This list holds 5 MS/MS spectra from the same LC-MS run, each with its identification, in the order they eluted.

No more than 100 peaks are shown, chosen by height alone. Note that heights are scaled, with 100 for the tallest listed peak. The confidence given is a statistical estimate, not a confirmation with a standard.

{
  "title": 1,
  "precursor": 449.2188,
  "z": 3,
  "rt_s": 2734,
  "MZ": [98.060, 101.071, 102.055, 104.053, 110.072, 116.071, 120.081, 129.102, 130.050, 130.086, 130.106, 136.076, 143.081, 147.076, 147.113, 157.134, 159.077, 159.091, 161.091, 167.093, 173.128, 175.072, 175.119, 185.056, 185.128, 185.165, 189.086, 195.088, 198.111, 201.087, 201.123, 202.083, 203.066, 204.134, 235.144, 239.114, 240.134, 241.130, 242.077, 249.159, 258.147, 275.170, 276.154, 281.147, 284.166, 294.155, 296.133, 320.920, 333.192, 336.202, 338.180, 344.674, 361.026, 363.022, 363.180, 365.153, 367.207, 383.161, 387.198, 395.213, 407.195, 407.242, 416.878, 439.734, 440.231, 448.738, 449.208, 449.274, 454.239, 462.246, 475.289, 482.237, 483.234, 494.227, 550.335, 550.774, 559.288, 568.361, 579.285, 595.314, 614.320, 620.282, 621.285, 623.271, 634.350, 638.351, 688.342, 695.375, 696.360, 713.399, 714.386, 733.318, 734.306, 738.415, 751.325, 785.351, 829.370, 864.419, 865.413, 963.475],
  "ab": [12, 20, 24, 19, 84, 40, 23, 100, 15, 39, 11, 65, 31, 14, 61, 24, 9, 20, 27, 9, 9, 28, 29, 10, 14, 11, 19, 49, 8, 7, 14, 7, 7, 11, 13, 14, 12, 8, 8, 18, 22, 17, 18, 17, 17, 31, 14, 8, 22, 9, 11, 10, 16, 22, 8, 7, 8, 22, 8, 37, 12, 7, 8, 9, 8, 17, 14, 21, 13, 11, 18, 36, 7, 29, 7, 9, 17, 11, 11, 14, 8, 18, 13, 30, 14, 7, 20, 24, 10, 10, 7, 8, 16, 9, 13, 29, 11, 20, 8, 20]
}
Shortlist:
  STGHVIQESMEK	99%
What each peak is: 147.113 y1, 276.154 y2, 407.195 y3, 494.227 y4, 623.271 y5, 751.325 y6, 864.419 y7, 963.475 y8, 550.774 y9 2+, 579.285 y10 2+, 189.086 b2, 383.161 b4, 482.237 b5, 595.314 b6, 129.102 y1-H2O, 130.086 y1-NH3, 258.147 y2-H2O, 733.318 y6-H2O, 734.306 y6-NH3, 365.153 b4-H2O, 161.091 a2, 454.239 a5, 294.155 internal-GHV, 296.133 internal-TGH, 407.242 internal-GHVI, 101.071 Imm-Q, 102.055 Imm-E, 104.053 Imm-M, 110.072 Imm-H, 130.106 y1-H2O isotope

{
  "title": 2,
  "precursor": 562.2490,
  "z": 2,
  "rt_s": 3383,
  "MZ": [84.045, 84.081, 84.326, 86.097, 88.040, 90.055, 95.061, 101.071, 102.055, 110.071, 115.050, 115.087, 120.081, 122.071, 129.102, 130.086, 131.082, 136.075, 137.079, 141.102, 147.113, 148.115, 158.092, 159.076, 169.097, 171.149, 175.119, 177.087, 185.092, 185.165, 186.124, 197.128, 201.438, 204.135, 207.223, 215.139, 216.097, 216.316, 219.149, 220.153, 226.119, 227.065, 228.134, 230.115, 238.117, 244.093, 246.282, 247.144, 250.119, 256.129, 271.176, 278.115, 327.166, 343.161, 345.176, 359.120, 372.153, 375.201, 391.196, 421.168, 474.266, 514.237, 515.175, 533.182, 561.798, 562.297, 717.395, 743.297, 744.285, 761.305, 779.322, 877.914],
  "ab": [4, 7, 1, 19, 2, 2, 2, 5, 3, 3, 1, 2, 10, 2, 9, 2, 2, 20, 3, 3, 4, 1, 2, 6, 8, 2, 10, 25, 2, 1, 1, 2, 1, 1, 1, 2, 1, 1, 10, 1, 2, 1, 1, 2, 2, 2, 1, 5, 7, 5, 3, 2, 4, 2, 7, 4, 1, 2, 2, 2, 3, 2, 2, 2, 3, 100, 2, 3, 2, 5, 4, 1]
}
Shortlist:
  FVQDDSSPASA	98%
What each peak is: 90.055 y1, 177.087 y2, 345.176 y4, 247.144 b2, 375.201 b3, 779.322 b7, 159.076 y2-H2O, 230.115 y3-H2O, 327.166 y4-H2O, 761.305 b7-H2O, 219.149 a2, 238.117 internal-SPA-H2O, 256.129 internal-SPA, 343.161 internal-VQD, 359.120 internal-QDD, 84.045 Imm-Q-NH3, 88.040 Imm-D, 101.071 Imm-Q, 120.081 Imm-F, 220.153 a2 isotope

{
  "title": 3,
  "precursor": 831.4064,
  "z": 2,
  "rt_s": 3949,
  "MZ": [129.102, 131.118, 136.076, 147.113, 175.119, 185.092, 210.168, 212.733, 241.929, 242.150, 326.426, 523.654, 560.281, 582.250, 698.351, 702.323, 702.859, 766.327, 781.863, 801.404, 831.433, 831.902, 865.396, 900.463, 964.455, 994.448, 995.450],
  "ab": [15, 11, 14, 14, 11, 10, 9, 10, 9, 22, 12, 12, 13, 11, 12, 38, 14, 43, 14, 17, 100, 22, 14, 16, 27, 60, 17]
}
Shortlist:
  IQENNVVVPEM(+15.99)AM(+15.99)R	90%
What each peak is: 175.119 y1, 766.327 y6, 865.396 y7, 964.455 y8, 242.150 b2, 698.351 b6, 900.463 y8-CH4SO, 702.323 y12-NH3 2+, 582.250 b5-NH3

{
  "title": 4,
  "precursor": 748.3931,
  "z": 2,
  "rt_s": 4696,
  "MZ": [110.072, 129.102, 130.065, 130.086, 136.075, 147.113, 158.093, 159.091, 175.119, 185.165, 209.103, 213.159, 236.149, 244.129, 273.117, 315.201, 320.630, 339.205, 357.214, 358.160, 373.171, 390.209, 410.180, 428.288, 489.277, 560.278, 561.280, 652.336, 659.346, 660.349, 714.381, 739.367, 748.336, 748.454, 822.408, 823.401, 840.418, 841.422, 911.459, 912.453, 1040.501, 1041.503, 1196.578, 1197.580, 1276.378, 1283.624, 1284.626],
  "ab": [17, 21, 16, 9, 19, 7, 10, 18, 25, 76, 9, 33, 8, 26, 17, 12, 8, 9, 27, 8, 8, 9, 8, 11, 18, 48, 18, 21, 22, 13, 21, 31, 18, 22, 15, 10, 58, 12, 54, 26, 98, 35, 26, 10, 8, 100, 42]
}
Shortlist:
  LVSGVEATSYVQSR	99%
What each peak is: 175.119 y1, 390.209 y3, 489.277 y4, 652.336 y5, 739.367 y6, 840.418 y7, 911.459 y8, 1040.501 y9, 1196.578 y11, 1283.624 y12, 213.159 b2, 357.214 b4, 158.093 y1-NH3, 822.408 y7-H2O, 823.401 y7-NH3, 339.205 b4-H2O, 185.165 a2, 244.129 internal-VSG, 373.171 internal-SGVE, 136.075 Imm-Y, 841.422 y7 isotope, 1041.503 y9 isotope, 1197.580 y11 isotope, 1284.626 y12 isotope

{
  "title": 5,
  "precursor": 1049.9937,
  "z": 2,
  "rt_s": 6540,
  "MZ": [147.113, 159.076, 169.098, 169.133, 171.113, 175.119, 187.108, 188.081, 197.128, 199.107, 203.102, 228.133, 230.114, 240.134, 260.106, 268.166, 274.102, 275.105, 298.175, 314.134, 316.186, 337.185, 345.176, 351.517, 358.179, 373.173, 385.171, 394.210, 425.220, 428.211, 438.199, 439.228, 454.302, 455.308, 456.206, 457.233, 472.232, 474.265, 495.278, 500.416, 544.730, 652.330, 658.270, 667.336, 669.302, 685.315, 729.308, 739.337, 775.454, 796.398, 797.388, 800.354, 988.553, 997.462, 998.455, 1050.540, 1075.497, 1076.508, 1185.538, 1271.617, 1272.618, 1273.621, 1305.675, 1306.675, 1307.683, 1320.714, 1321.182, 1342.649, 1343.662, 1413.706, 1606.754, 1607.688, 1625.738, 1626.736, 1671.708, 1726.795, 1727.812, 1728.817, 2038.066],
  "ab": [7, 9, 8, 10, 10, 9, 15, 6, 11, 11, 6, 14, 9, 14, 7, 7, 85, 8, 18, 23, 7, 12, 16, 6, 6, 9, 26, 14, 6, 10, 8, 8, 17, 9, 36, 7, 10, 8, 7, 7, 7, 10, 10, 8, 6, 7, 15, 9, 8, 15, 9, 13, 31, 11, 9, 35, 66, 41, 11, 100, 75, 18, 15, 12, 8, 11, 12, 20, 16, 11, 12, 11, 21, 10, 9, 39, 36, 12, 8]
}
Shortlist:
  SADVPTDAAPVPMEIDVDEK	90%
What each peak is: 147.113 y1, 1075.497 y9, 1271.617 y11, 1342.649 y12, 1413.706 y13, 159.076 b2, 274.102 b3, 373.173 b4, 472.232 y4-H2O, 997.462 y19-H2O 2+, 345.176 a4, 240.134 internal-AAP, 268.166 internal-APV, 298.175 internal-VPT, 314.134 internal-PTD, 385.171 internal-PTDA, 425.220 internal-PVPM, 456.206 internal-PTDAA, 275.105 b3 isotope, 1076.508 y9 isotope, 1272.618 y11 isotope, 1273.621 y11 2nd isotope, 1343.662 y12 isotope

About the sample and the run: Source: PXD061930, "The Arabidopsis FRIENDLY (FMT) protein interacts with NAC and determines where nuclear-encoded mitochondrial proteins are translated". This sample is of Arabidopsis thaliana origin. Conditions of this sample: material: seedlings; time: 8 days growth, 6 h biotin labelling; medium: liquid medium; extract: streptavidin-purified biotinylated proteins, on-bead trypsin digest. enzyme=trypsin. For these measurements the instrument was Q Exactive Plus.